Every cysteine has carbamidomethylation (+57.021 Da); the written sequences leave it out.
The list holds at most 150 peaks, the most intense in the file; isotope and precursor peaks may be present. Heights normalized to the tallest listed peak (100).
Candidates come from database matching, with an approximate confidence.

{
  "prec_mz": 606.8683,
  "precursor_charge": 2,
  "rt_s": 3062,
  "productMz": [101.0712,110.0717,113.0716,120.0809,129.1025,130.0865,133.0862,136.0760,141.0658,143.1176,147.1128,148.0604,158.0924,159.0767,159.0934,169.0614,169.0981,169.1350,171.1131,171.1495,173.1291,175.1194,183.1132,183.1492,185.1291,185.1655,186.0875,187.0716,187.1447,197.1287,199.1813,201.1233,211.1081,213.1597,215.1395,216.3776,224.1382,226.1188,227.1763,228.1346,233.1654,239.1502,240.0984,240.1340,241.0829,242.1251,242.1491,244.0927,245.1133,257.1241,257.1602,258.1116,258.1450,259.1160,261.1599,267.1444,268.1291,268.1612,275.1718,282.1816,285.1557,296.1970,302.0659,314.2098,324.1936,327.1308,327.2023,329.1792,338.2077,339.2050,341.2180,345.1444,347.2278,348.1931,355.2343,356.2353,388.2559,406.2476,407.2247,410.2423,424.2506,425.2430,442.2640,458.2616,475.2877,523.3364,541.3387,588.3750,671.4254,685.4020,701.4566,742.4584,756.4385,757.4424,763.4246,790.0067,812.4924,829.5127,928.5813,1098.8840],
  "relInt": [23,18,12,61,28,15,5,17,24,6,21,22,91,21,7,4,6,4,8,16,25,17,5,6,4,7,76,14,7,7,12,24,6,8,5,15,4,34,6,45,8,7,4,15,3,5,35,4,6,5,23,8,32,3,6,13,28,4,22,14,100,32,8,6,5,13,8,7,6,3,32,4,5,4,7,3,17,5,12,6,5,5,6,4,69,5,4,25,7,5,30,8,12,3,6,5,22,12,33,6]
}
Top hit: NAVVQLISLQK, very strong
Modified residues: none
Elemental formula: C54H97N15O16
Calculated mass: 1211.7238 Da
Bond coverage: 9 of 10
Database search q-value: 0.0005
Protein: von Willebrand factor A domain-containing protein 5A (Vwa5a, Q99KC8)
Taxon: Mus musculus
Observed mass: 1211.722 Da
Cleavage: one end was not made by the enzyme
Order taken from the database: N1-A2
Fragment assignments: imm. Q 101.0712, y1-H2O 129.1025, y1-NH3 130.0865, internal AV-CO 143.1176, y1 147.1128, a2 158.0924, b2-NH3 169.0614, internal AV 171.1131, internal IS-CO 173.1291, internal IS-H2O 183.1132, b2 186.0875, internal LI-CO 199.1813, internal IS 201.1233, internal LI 227.1763, internal VQ 228.1346, internal QL 242.1491, a3 257.1602, y2-NH3 258.1450, b3-H2O 267.1444, b3-NH3 268.1291, y2 275.1718, b3 285.1557, internal LIS-H2O 296.1970, internal LIS 314.2098, internal VVQ 327.2023, internal SLQ 329.1792, internal VQL 341.2180, internal QLI 355.2343, internal QLI isotope 356.2353, y3 388.2559, internal QLIS 442.2640, y4-NH3 458.2616, y4 475.2877, y10-NH3 2+ 541.3387, y5 588.3750, y6 701.4566, y7-NH3 812.4924, y7 829.5127, y8 928.5813

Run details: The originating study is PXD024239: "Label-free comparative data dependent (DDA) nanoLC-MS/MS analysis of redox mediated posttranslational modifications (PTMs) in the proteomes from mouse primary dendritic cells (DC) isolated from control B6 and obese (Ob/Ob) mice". Sample from Mus musculus. Proteins were cut into peptides with trypsin. Source instrument: Q Exactive HF.